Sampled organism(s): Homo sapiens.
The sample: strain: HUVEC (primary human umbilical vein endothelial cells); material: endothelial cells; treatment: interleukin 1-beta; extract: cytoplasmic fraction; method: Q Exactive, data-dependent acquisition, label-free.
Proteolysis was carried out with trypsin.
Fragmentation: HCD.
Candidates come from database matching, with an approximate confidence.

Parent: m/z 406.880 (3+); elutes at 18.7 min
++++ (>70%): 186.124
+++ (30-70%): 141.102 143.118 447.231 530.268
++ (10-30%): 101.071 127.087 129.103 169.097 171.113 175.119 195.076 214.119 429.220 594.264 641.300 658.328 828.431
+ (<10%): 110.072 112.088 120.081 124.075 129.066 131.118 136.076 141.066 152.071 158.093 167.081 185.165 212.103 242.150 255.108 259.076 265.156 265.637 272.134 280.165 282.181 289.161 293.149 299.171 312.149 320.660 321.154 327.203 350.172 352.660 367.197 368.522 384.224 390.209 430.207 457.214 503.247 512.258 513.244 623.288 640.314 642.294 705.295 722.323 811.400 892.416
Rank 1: NVIGLQM(+15.99)GTNR
Probability correct: 99%
Next best: none in contention
Modified residues: oxidation on M7
Molecular formula: C49H87N17O17S
Matched intensity: 63%
Protein match: Transgelin-2 (TAGLN2, P37802)
Annotation: 186.124 a2, 447.231 y4, 530.268 y5-CH4SO, 143.118 internal IG-CO, 214.119 b2, 175.119 y1, 101.071 immonium Q, 658.328 y6-CH4SO, 828.431 y8-CH4SO, 594.264 y5, 171.113 internal IG, 429.220 y4-H2O, 272.134 y2-NH3, 158.093 y1-NH3, 390.209 y3, 289.161 y2, 384.224 b4, 352.660 y6-H2O++, 327.203 b3, 705.295 y6-NH3, 722.323 y6, 242.150 internal LQ, 367.197 b4-NH3, 112.088 immonium R-NH3, 299.171 internal GLQ, 430.207 y4-NH3